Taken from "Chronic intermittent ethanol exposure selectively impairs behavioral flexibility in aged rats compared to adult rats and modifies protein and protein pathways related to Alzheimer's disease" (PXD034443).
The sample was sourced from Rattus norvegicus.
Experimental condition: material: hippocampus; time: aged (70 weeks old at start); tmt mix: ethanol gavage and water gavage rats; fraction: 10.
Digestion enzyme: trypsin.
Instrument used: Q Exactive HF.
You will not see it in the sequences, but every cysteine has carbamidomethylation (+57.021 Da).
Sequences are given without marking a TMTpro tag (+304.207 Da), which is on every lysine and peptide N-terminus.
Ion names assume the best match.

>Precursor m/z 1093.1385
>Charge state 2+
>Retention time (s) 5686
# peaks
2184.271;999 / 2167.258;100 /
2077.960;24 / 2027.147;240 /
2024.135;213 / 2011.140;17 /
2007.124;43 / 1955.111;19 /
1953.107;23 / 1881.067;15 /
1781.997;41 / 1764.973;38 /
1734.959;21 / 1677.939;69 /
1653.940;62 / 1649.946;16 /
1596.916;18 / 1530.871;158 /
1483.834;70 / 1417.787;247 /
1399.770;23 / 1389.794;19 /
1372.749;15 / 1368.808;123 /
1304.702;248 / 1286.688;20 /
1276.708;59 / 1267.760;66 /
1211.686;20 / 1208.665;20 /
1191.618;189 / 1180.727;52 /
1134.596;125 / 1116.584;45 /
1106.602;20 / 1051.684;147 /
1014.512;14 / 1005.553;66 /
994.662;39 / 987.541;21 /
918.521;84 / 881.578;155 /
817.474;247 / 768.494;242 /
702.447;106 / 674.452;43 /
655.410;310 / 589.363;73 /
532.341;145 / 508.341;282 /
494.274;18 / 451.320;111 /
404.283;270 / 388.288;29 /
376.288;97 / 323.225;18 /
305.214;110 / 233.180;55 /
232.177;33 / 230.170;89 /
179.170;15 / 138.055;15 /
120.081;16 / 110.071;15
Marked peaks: 120.08 = imm. F | 305.21 = cleaved tag | 376.29 = a1 | 404.28 = b1 | 451.32 = y1 | 508.34 = y2 | 532.34 = b2 | 589.36 = b3 | 655.41 = y3 | 674.45 = a4 | 702.45 = b4 | 768.49 = y4 | 817.47 = b5 | 881.58 = y5 | 918.52 = b6 | 987.54 = b7-18 | 994.66 = y6 | 1005.55 = b7 | 1051.68 = y7 | 1106.60 = a8 | 1116.58 = b8-18 | 1134.60 = b8 | 1180.73 = y8 | 1191.62 = b9 | 1267.76 = y9 | 1276.71 = a10 | 1286.69 = b10-18 | 1304.70 = b10 | 1368.81 = y10 | 1389.79 = a11 | 1399.77 = b11-18 | 1417.79 = b11 | 1483.83 = y11 | 1530.87 = b12 | 1596.92 = y12 | 1649.95 = a13 | 1653.94 = y13 | 1677.94 = b13 | 1734.96 = b14 | 1764.97 = y14-17 | 1782.00 = y14
Proposed peptide: VQGLDTSEGLLLFGK (prob. 0.99)
Chemical formula: C87[13C]14H167N19[15N]4O29; Monoisotopic mass: 2184.2651 Da; Intensity explained: 68%; Cleavages seen: 14 of 14; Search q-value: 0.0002; Residues whose order the peaks leave open: none